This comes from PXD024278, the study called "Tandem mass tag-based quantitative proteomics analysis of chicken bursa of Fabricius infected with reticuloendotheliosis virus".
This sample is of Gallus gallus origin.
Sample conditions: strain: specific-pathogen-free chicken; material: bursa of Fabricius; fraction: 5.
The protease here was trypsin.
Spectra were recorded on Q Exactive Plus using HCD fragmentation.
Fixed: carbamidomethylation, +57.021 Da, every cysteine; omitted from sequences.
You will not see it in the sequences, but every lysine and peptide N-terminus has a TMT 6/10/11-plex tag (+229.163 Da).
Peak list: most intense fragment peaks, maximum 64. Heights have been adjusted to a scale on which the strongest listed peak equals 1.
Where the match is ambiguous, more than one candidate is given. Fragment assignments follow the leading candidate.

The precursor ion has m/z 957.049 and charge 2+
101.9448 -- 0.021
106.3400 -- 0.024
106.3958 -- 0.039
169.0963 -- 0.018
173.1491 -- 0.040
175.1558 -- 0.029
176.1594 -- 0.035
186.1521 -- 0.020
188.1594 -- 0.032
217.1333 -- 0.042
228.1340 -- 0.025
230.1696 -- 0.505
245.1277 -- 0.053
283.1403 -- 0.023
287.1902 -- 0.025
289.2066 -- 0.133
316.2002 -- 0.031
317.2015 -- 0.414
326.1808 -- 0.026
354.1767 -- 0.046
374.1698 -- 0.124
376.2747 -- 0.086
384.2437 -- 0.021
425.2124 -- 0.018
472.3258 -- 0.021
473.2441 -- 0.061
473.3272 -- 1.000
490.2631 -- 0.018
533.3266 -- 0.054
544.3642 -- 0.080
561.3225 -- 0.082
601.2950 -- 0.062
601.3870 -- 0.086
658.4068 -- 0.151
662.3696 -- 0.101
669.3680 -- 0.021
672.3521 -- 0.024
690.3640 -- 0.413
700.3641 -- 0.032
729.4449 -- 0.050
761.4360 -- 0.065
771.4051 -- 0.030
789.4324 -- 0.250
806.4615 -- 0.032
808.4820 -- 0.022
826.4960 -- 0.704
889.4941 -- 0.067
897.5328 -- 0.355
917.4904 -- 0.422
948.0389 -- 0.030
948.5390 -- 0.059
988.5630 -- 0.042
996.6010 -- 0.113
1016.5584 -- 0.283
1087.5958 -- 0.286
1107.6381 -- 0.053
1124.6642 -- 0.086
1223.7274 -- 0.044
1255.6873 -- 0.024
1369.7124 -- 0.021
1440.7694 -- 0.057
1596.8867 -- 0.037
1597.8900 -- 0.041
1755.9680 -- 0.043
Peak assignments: y2 (473.3272), y7 (826.4960), tag ion (230.1696), b6 (917.4904), b1 (317.2015), b4 (690.3640), y8 (897.5328), b8 (1087.5958), b7 (1016.5584), b5 (789.4324), y5 (658.4068), a1 (289.2066), internal PFE (374.1698), y9 (996.6010), a4 (662.3696), y10 (1124.6642), y4 (601.3870), y1 (376.2747), b3 (561.3225), y3 (544.3642), a6 (889.4941), a5 (761.4360), internal PFEVQ (601.2950), precursor-NH3++ (948.5390), b13 (1440.7694), a3 (533.3266), y10-NH3 (1107.6381), internal PF (245.1277), y6 (729.4449), internal PAGGA (354.1767), y11 (1223.7274), internal PF-CO (217.1333), a7 (988.5630), y14 isotope (1597.8900), y14 (1596.8867), internal PFEVQV (700.3641), precursor-H2O++ (948.0389), internal VQ (228.1340), b4-H2O (672.3521), b10 (1255.6873), internal PAGG (283.1403), internal AP (169.0963)
Sequence: SPFEVQVAPAGGAPK
Match confidence: 99%
Modified residues: only the fixed ones; Explained intensity: 91%; Backbone bonds with an ion: 13 of 14; From protein: Filamin (Q90WF1); Measured neutral mass: 1912.083 Da; Stretches of unproven order: P2-F3